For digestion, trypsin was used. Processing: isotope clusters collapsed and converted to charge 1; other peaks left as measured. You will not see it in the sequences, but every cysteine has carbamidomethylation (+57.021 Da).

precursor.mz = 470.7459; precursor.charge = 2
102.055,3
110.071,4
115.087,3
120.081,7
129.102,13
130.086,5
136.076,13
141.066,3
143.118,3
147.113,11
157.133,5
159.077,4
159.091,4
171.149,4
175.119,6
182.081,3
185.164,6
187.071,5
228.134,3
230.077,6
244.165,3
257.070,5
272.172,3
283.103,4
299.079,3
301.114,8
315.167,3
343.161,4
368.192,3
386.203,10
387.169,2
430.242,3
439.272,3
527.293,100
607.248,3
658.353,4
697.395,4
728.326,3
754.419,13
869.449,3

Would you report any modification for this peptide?
No modifications to list.

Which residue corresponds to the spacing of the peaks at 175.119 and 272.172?
The gap amounts to 97.053; the matching residue is proline (P) at residue mass 97.053.

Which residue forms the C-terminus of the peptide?
Arginine (R).

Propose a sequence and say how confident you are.
ADGGLPASPR, probability 0.99

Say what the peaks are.
159.08 a2, 175.12 y1, 187.07 b2, 228.13 int GGL, 230.08 int DGG, 272.17 y2, 283.10 b4-H2O, 301.11 b4, 343.16 int DGGL, 430.24 y4, 527.29 y5, 697.40 y7, 754.42 y8, 869.45 y9